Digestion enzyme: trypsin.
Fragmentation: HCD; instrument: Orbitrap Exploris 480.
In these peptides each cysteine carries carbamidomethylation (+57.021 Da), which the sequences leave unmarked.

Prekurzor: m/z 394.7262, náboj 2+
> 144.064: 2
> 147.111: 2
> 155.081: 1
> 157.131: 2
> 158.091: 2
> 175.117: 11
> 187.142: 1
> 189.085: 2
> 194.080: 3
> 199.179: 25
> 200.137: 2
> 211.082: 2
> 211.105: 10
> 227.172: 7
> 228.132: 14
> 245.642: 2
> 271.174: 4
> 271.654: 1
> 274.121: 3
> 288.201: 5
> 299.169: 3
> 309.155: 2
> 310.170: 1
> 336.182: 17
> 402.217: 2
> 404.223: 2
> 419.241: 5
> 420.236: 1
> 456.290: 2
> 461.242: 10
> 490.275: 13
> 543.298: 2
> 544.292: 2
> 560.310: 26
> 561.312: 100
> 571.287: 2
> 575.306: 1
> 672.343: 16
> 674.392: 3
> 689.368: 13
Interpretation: VQAAMLR
P(correct): 99%
Mods: none; Molecular formula: C33H61N11O9S; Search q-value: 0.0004; Neutral mass: 787.438 Da; Stretches of unproven order: none
Peak assignments: 158.091 y1-NH3, 175.117 y1, 200.137 a2, 211.105 b2-NH3, 228.132 b2, 245.642 y4++, 271.174 a3, 274.121 AAM internal, 288.201 y2, 299.169 b3, 402.217 y3-NH3, 419.241 y3, 490.275 y4, 544.292 y5-NH3, 561.312 y5, 672.343 y6-NH3, 689.368 y6